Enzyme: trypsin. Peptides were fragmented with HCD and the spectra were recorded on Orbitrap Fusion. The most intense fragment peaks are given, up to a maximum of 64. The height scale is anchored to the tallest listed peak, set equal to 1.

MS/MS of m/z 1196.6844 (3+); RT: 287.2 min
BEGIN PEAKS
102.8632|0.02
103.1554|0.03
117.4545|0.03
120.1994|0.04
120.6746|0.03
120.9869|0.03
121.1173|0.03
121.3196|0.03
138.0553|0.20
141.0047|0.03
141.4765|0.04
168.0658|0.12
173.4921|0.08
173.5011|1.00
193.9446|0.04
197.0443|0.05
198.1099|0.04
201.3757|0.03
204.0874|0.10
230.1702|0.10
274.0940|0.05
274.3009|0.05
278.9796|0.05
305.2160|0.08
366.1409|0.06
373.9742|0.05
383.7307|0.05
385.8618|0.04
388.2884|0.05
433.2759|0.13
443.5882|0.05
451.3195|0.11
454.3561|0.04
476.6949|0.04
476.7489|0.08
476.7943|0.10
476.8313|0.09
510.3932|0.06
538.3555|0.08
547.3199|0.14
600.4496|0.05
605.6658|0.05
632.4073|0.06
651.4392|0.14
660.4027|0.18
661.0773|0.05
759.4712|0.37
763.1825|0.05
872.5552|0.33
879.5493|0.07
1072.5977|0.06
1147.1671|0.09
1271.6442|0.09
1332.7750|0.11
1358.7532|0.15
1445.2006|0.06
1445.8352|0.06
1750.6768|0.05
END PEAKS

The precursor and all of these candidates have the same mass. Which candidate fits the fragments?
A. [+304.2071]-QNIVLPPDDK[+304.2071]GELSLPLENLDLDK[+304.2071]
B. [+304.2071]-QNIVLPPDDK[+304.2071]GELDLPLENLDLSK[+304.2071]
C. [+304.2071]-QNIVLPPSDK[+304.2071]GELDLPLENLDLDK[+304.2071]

B, sequence [+304.2071]-QNIVLPPDDK[+304.2071]GELDLPLENLDLSK[+304.2071].

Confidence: almost certain, 99%
Fragment annotation: 451.3195 [y1+], 538.3555 [y2+], 651.4392 [y3+], 879.5493 [y5+], 1332.7750 [y9+], 1358.7532 [y19++], 433.2759 [b1+], 547.3199 [b2+], 660.4027 [b3+], 759.4712 [b4+], 872.5552 [b5+], 632.4073 [a3+], 305.2160 [whole tag]